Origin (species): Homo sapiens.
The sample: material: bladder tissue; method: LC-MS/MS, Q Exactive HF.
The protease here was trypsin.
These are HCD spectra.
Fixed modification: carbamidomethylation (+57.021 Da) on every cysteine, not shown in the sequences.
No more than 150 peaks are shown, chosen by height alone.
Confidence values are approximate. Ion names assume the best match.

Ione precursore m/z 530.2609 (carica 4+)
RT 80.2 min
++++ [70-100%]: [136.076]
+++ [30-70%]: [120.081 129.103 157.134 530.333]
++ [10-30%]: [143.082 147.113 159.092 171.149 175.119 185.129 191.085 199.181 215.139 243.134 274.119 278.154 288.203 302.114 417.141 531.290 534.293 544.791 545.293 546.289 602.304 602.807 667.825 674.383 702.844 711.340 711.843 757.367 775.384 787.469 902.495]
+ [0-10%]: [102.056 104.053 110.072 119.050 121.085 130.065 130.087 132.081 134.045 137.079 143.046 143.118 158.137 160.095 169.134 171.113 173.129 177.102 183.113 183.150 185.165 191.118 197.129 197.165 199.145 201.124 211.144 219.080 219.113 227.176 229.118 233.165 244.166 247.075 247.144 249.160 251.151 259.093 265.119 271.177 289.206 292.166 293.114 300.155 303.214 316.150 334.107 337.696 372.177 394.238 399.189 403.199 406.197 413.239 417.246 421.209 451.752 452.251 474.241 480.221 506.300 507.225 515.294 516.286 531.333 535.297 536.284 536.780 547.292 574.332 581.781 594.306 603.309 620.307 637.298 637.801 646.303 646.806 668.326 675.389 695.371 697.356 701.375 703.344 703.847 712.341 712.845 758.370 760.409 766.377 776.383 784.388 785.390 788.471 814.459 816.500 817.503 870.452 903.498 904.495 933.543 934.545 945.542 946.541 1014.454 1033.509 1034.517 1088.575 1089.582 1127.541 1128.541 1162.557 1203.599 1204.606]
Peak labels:
175.119: y1 +R
288.203: y2 +L
417.246: y3 +E
546.289: y4 +E
674.383: y5 +K
337.696: y5++
787.469: y6 +L
394.238: y6++
902.495: y7 +D
451.752: y7++
1088.575: y8 +W
544.791: y8++
1203.599: y9 +D
602.304: y9++
667.825: y10++ +M
711.340: y11++ +S
292.166: b2 +KY
421.209: b3 +E
534.293: b4 +L
697.356: b5 +Y
784.388: b6 +S
271.177: y2-NH3
403.199: b3-H2O
516.286: b4-H2O
766.377: b6-H2O
506.300: a4
191.085: SM-CO internal
201.124: DL-CO internal
215.139: EL-CO internal
219.080: SM internal
229.118: DL internal
243.134: EL internal
247.075: MD internal
259.093: EE internal
265.119: YE-CO internal
274.119: DW-CO internal
293.114: YE internal
302.114: DW internal
334.107: SMD internal
372.177: EEL internal
406.197: YEL internal
417.141: DWD internal
102.056: imm. E
104.053: imm. M
136.076: imm. Y
159.092: imm. W
137.079: imm. Y isotope
160.095: imm. W isotope
289.206: y2 isotope
452.251: y7++ isotope
535.297: b4 isotope
545.293: y8++ isotope
547.292: y4 isotope
602.807: y9++ isotope
603.309: y9++ 2nd isotope
668.326: y10++ isotope
675.389: y5 isotope
711.843: y11++ isotope
712.341: y11++ 2nd isotope
712.845: y11++ 3rd isotope
785.390: b6 isotope
788.471: y6 isotope
903.498: y7 isotope
904.495: y7 2nd isotope
1089.582: y8 isotope
1204.606: y9 isotope
Top candidate: KYELYSMDWDLKEELR (0.99)
Mods: none; Molecular formula: C96H144N22O30S; Theoretical neutral mass: 2117.0139 Da; Error: +0.3 ppm; Explained intensity: 53%; Bonds covered: 14 of 15; Species: Homo sapiens; Precursor neutral mass: 2117.014 Da; Order not shown by the fragments: K1-Y2